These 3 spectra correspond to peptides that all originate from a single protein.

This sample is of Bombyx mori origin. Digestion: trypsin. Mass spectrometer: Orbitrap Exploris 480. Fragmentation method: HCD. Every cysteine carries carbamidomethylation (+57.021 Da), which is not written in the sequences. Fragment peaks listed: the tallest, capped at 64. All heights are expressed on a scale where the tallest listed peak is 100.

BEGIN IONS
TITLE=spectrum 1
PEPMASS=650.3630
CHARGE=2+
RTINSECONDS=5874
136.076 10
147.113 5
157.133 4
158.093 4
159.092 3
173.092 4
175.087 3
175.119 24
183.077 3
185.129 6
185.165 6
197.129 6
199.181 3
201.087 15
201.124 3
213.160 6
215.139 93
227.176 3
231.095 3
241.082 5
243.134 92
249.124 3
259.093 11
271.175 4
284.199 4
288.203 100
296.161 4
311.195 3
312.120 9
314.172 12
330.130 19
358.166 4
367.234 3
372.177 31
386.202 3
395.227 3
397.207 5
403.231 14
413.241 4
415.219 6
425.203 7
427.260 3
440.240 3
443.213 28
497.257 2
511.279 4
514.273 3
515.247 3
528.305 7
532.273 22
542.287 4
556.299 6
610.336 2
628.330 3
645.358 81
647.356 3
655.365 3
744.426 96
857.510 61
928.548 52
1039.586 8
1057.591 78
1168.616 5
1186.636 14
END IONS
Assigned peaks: 157.133 internal-AL-CO, 158.093 y1-NH3, 173.092 internal-EA-CO, 175.119 y1, 183.077 internal-EA-H2O, 185.129 internal-AL, 185.165 internal-LV-CO, 201.087 internal-EA, 213.160 internal-LV, 215.139 a2, 241.082 internal-EE-H2O, 243.134 b2, 259.093 internal-EE, 271.175 y2-NH3, 284.199 internal-ALV, 288.203 y2, 296.161 internal-EAL-H2O, 312.120 internal-EEA-H2O, 314.172 internal-EAL, 330.130 internal-EEA, 372.177 b3, 386.202 y3-NH3, 403.231 y3, 413.241 internal-EALV, 415.219 a4, 425.203 b4-H2O, 443.213 b4, 515.247 y4-NH3, 528.305 a5, 532.273 y4, 556.299 b5, 628.330 y5-NH3, 645.358 y5, 655.365 b6, 744.426 y6, 857.510 y7, 928.548 y8, 1039.586 y9-H2O, 1057.591 y9, 1168.616 y10-H2O, 1186.636 y10
Ranking:
  LEEALVLEDLR 0.99

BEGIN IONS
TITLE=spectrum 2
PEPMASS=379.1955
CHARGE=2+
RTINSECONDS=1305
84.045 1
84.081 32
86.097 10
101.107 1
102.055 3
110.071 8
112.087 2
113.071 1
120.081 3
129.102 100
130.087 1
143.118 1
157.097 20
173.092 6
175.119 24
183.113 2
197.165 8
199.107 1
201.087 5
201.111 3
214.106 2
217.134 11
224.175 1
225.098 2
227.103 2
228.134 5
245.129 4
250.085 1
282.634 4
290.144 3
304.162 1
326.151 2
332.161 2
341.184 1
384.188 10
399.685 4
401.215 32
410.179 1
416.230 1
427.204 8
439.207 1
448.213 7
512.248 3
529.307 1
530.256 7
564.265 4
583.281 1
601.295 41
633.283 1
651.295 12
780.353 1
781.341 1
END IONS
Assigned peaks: 84.045 immonium E-H2O, 102.055 immonium E, 112.087 immonium R-NH3, 129.102 a2, 157.097 b2, 173.092 internal-AE-CO, 175.119 y1, 199.107 internal-EP-CO, 201.087 internal-AE, 227.103 internal-EP, 228.134 b3, 304.162 y2, 384.188 y3-NH3, 401.215 y3, 512.248 y4-H2O, 530.256 y4, 601.295 y5
Ranking:
  GVAEPER 0.99

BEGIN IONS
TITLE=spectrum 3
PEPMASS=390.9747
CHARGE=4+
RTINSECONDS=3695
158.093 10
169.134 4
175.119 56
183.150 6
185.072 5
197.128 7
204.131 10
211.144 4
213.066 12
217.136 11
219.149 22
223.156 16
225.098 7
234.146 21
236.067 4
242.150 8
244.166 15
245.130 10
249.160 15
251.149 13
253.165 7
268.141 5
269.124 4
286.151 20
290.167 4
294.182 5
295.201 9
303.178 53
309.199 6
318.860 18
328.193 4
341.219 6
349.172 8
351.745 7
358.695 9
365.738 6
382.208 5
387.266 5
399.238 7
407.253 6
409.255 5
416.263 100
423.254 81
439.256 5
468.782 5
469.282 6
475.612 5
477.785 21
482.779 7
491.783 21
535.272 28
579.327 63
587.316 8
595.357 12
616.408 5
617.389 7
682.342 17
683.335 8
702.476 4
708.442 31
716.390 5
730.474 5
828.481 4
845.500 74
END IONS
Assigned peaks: 158.093 y1-NH3, 175.119 y1, 183.150 internal-PL-CO, 204.131 b3^2, 211.144 internal-PL, 223.156 a2, 242.150 internal-LQ, 244.166 b6^3, 251.149 b2, 286.151 y2-NH3, 290.167 y4^2, 303.178 y2, 309.199 b5^2, 328.193 b8^3, 358.695 y5^2, 365.738 b6^2, 399.238 y3-NH3, 407.253 b3, 416.263 y3, 423.254 b7^2, 439.256 internal-PLLD, 482.779 b8-H2O^2, 491.783 b8^2, 579.327 y4, 617.389 b5, 702.476 a6, 716.390 y5, 730.474 b6, 828.481 b7-NH3, 845.500 b7
Ranking:
  HLRPLLDHYLQR 0.99

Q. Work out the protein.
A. Ecdysteroid 22-phosphate (eck, Q0PCR8).

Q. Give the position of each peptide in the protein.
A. GVAEPER (100-106), LEEALVLEDLR (120-130), HLRPLLDHYLQR (289-300).

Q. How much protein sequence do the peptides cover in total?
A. They cover 8% of the protein, 30 of its 386 residues.